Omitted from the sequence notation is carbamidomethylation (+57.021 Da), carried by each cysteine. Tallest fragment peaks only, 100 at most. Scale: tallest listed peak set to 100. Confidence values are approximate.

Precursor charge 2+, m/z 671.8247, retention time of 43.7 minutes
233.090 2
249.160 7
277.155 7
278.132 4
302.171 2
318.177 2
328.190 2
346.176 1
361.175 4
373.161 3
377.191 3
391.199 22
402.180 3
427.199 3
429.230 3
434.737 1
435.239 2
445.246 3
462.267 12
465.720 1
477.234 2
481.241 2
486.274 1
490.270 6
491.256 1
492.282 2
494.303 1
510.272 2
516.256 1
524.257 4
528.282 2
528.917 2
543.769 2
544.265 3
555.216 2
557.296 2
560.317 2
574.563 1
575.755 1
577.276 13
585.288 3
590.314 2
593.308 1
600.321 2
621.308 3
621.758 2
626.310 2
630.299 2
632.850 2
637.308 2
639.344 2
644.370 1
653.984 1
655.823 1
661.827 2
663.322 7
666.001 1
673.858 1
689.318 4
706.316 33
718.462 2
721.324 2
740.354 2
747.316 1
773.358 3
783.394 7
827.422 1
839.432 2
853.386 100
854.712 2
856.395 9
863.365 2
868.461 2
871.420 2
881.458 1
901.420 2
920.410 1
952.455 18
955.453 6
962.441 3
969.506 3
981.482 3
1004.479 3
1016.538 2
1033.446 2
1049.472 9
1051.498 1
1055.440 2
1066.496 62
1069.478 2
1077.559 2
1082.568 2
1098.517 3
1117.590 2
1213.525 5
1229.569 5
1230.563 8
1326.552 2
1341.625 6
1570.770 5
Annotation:
577.276: y4
706.316: y5
853.386: y6
427.199: y6²⁺
952.455: y7
1066.496: y8
1229.569: y9
277.155: b2
391.199: b3
490.270: b4
1049.472: y8-NH3
249.160: a2
663.322: parent-NH3²⁺
Assignment: IYNVFEDTWR
Assignment confidence: 0.99
Formula: C63H87N15O18 | Calculated monoisotopic mass: 1341.6354 Da | Error: -0.4 ppm | Matched intensity: 57% | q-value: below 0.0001 | Measured neutral mass: 1341.635 Da | Order taken from the database: D7-R10

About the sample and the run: Sample source (organism): Flavobacterium johnsoniae. The protein sample was treated with trypsin for digestion. Tandem mass spectra were obtained on timsTOF Pro.